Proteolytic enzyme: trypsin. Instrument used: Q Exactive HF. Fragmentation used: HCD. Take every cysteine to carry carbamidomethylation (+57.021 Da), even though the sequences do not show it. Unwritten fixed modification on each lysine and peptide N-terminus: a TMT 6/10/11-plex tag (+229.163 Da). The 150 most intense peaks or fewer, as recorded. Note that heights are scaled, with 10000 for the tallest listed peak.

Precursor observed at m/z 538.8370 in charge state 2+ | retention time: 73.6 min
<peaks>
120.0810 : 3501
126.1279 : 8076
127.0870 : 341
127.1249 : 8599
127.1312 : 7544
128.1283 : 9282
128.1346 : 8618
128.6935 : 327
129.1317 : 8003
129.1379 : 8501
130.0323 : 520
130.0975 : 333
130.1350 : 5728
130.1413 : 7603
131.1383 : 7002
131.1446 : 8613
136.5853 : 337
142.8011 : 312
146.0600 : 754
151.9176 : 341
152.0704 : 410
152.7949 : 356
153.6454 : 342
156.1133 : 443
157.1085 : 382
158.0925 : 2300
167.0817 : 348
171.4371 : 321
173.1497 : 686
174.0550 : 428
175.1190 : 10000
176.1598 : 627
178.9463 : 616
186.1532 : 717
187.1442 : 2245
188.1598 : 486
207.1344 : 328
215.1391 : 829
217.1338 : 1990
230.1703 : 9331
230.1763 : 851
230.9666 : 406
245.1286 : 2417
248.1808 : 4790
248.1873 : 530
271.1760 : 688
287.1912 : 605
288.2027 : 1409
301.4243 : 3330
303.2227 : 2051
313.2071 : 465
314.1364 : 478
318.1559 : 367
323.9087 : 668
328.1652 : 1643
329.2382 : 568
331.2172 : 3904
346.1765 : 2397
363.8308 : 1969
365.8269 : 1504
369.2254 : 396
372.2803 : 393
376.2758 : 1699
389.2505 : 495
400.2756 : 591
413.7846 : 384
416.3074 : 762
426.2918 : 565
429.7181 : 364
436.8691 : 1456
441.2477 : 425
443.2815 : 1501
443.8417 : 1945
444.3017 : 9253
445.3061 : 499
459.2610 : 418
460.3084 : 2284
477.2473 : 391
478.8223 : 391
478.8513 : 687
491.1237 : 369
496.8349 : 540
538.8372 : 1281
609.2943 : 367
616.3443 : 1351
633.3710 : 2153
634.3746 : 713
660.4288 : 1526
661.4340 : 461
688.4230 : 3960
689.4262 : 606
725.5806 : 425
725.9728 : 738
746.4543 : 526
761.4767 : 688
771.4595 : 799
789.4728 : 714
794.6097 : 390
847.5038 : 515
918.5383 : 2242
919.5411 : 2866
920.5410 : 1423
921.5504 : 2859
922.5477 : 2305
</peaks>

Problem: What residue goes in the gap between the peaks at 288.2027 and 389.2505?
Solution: A residue mass of 101.0477, that of threonine (T), matches the observed gap of 101.0478.

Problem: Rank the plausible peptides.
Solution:
- TLPFTLR (highly likely, 95%)

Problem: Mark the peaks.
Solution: 175.1190 is y1 | 288.2027 is y2 | 389.2505 is y3 | 633.3710 is y5 | 746.4543 is y6 | 331.2172 is b1 | 444.3017 is b2 | 688.4230 is b4 | 789.4728 is b5 | 157.1085 is y1-18 | 158.0925 is y1-17 | 271.1760 is y2-17 | 616.3443 is y5-17 | 426.2918 is b2-18 | 771.4595 is b5-18 | 303.2227 is a1 | 416.3074 is a2 | 660.4288 is a4 | 761.4767 is a5 | 538.8372 is precursor(2+) | 328.1652 is int(PFT-18) | 346.1765 is int(PFT) | 459.2610 is int(LPFT) | 120.0810 is immonium F | 230.1703 is intact tag | 126.1279 is reporter | 127.1249 is reporter | 127.1312 is reporter | 128.1283 is reporter | 128.1346 is reporter | 129.1317 is reporter | 129.1379 is reporter | 130.1350 is reporter | 130.1413 is reporter | 131.1383 is reporter | 131.1446 is reporter | 445.3061 is b2 M+1 | 634.3746 is y5 M+1 | 661.4340 is a4 M+1 | 689.4262 is b4 M+1

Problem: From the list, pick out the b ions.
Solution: b1, b2, b4 and b5.